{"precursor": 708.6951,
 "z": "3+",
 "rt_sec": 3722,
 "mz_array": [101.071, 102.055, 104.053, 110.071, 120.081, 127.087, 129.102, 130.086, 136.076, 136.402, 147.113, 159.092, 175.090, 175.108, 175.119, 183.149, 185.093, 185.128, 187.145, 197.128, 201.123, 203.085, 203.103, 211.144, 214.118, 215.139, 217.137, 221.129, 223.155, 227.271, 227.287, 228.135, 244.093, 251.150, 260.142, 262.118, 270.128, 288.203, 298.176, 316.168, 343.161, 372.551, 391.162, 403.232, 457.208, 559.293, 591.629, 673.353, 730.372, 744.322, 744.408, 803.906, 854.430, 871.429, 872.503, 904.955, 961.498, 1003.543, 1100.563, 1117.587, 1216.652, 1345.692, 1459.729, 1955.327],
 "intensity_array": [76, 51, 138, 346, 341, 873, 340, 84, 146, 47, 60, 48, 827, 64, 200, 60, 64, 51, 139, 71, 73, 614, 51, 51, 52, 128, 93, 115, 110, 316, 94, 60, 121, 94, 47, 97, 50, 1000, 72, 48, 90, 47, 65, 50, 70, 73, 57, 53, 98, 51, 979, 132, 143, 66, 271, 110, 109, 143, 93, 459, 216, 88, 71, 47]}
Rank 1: AMLTTFNEVNMKPIMDLR
ID confidence: high
Modified residues: none
Calculated mass: 2123.0577 Da
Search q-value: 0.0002
Measured neutral mass: 2123.063 Da
Specificity: one end was not made by the enzyme
Order not fixed by the main ion series: A1-M2, P13-M15
Peak identities: 175.12 -> y1, 288.20 -> y2, 403.23 -> y3, 744.41 -> y6, 872.50 -> y7, 1003.54 -> y8, 1117.59 -> y9, 559.29 -> y9²⁺, 1216.65 -> y10, 1345.69 -> y11, 673.35 -> y11²⁺, 1459.73 -> y12, 730.37 -> y12²⁺, 803.91 -> y13²⁺, 854.43 -> y14²⁺, 904.96 -> y15²⁺, 961.50 -> y16²⁺, 203.09 -> b2, 316.17 -> b3, 1100.56 -> y9-NH3, 175.09 -> a2, 175.11 -> internal TT-CO, 183.15 -> internal PI-CO, 185.09 -> internal TT-H2O, 187.15 -> internal LT-CO, 197.13 -> internal LT-H2O, 203.10 -> internal TT, 211.14 -> internal PI, 214.12 -> internal VN, 215.14 -> internal LT, 244.09 -> internal NE, 260.14 -> internal MK, 262.12 -> internal FN, 343.16 -> internal NEV, 391.16 -> internal FNE, 457.21 -> internal PIMD, 102.06 -> imm(E), 104.05 -> imm(M), 120.08 -> imm(F)

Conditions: The digestion used trypsin. These are HCD spectra.